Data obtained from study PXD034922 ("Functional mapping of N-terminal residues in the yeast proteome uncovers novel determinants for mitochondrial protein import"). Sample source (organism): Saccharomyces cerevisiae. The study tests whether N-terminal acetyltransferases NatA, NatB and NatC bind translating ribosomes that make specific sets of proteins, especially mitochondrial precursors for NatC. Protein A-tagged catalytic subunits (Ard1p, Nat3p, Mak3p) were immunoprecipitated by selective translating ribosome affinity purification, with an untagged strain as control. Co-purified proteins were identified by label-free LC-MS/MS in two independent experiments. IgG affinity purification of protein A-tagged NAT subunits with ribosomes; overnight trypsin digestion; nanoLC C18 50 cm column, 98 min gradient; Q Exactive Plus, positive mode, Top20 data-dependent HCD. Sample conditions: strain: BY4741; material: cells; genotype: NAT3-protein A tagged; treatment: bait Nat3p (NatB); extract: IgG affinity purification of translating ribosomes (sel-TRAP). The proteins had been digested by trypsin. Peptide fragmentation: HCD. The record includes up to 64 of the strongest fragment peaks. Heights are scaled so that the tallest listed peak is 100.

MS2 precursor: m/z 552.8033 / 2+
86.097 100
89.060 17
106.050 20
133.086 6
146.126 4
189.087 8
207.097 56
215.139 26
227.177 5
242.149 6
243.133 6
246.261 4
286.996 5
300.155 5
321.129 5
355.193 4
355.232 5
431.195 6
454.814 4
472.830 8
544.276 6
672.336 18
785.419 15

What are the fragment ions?
106.050 [y1 +S], 207.097 [y2 +T], 243.133 [b2 +IE], 300.155 [b3 +G], 431.195 [b4 +M], 544.276 [b5 +L], 672.336 [b6 +Q], 785.419 [b7 +L], 189.087 [y2-H2O], 215.139 [a2], 242.149 [int. LQ], 355.232 [int. LQL], 86.097 [Imm-L/I]

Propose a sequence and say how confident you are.
IEGMLQLLTS, probability 99%